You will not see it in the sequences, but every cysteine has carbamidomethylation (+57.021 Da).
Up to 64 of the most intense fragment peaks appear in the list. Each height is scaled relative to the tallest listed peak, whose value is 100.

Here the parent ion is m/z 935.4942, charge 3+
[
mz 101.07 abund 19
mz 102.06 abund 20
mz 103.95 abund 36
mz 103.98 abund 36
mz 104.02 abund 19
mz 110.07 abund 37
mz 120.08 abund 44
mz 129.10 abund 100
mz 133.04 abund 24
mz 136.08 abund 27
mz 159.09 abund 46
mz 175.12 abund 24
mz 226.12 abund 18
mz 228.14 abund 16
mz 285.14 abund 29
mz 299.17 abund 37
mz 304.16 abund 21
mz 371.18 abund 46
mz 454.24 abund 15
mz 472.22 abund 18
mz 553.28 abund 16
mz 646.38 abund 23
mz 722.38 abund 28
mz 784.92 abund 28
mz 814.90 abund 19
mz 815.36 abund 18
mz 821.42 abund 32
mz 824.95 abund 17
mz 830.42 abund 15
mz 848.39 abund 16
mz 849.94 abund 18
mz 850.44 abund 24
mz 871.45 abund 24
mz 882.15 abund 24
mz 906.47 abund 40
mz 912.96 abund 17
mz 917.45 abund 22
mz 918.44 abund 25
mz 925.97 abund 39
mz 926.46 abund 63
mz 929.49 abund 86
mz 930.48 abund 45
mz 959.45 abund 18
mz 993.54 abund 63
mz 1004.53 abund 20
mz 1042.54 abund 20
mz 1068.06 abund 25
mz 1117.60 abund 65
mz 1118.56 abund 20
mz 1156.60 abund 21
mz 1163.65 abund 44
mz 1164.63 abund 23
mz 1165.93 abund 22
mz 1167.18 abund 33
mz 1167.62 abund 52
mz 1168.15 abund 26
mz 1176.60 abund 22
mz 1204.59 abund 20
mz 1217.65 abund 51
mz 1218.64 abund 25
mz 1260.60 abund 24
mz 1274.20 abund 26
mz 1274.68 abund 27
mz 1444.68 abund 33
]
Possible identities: {"CPLTVVQSRN(+0.98)ELDKGIGTIISSPYR": 0.80, "CPLTVVQ(+0.98)SRNELDKGIGTIISSPYR": 0.20}
Matched peaks for the leading candidate:
101.07  imm Q
102.06  imm E
133.04  a1+
136.08  imm Y
175.12  y1+
228.14  internal VQ
371.18  b3+
472.22  b4+
553.28  b5-H2O+
646.38  y12++
722.38  y6+
821.42  b14++
824.95  y15++
849.94  b15++
850.44  b15++ 13C
882.15  y24+++
906.47  b16++
925.97  b17-H2O++
926.46  b17-NH3++
929.49  precursor-H2O+++
993.54  y9+
1068.06  y19++
1117.60  y20++
1156.60  b10+
1163.65  y11+
1217.65  y22++
1274.20  y23++

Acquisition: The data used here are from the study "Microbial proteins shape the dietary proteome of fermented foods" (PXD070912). Recorded for this sample: material: tempeh; extract: SDS lysate, S-Trap tryptic peptides. The digest was prepared with trypsin. Which instrument and fragmentation? Orbitrap Exploris 480 and HCD.